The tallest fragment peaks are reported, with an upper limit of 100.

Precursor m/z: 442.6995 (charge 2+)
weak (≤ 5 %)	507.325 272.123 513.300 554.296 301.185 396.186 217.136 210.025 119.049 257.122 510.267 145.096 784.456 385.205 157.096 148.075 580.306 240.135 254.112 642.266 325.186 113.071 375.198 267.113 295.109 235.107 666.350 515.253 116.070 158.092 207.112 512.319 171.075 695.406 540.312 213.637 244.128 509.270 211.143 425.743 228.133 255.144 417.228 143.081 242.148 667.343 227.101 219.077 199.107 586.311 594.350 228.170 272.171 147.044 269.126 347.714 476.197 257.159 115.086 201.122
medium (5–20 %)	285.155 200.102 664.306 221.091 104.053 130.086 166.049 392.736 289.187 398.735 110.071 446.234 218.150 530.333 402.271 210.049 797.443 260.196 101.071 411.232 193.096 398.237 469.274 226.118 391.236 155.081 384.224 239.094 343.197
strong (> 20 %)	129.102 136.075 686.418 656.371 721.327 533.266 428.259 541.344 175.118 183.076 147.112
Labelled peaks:
ion	m/z
y1+	175.118
y3+	375.198
y4+	446.234
y5+	533.266
y6+	664.306
y7+	721.327
b2+	221.091
y1-NH3+	158.092
y5-H2O+	515.253
a2+	193.096
AAE-H2O internal	254.112
AAE internal	272.123
Imm-M	104.053
Imm-Y	136.075
Match: YGMSAAER - secure
Monoisotopic mass: 883.3858 Da
Error: -1.5 ppm
Bonds covered: 6 of 7
Neutral mass: 883.384 Da
Order not fixed by the main ion series: A6-E7
Another precursor seems to contribute: AQGVQLAAK/2 at m/z 443.26, with y1+ 147.112, b2+ 200.102, y2+ 218.150, b3+ 257.122, y3+ 289.187, y4+ 402.271, y7+ 686.418

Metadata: Enzyme: trypsin. Mass spectrometer: Q Exactive HF.